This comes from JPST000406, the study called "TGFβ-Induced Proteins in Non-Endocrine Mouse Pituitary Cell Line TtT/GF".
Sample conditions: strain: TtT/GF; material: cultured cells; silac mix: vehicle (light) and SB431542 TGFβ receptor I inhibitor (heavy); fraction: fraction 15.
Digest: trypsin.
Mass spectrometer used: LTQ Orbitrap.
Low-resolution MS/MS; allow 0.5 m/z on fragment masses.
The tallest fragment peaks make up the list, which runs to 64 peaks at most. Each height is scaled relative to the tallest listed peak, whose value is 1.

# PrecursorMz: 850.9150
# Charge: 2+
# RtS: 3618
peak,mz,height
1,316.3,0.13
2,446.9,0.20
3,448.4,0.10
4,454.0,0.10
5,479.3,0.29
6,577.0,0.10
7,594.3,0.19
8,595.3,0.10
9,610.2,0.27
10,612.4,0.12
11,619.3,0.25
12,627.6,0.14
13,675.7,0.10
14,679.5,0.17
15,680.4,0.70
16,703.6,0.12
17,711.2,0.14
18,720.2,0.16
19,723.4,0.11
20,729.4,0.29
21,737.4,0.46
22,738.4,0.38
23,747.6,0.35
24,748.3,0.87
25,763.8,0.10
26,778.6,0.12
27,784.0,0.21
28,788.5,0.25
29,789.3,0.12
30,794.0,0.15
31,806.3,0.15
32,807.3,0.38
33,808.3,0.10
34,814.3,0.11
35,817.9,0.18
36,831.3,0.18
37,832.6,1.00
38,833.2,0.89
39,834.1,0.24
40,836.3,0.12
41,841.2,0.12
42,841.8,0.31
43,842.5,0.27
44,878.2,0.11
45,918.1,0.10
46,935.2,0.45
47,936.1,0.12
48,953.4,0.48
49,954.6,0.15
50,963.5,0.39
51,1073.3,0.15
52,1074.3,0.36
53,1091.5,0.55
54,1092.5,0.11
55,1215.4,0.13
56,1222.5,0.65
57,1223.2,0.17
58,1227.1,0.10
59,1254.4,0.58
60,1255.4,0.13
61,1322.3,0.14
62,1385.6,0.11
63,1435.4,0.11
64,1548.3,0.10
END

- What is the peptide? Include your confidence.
  LLDHMQNTPGFMYK(+6) - 0.99

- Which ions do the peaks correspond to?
  y2 at 316.3 | b4 at 479.3 | y4 at 594.3 | b5 at 610.2 | y11(2+) at 680.4 | b6-H2O at 720.2 | y6 at 748.3 | y7-H2O at 831.3 | precursor-H2O(2+) at 841.8 | b8 at 953.4 | y8 at 963.5 | y9 at 1091.5 | y9+i at 1092.5 | y10 at 1222.5 | b11 at 1254.4 | b11+i at 1255.4 | b12 at 1385.6

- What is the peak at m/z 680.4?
  m/z 680.4 is labelled y11(2+), which refers to the last 11 residues (HMQNTPGFMYK), charge 2+.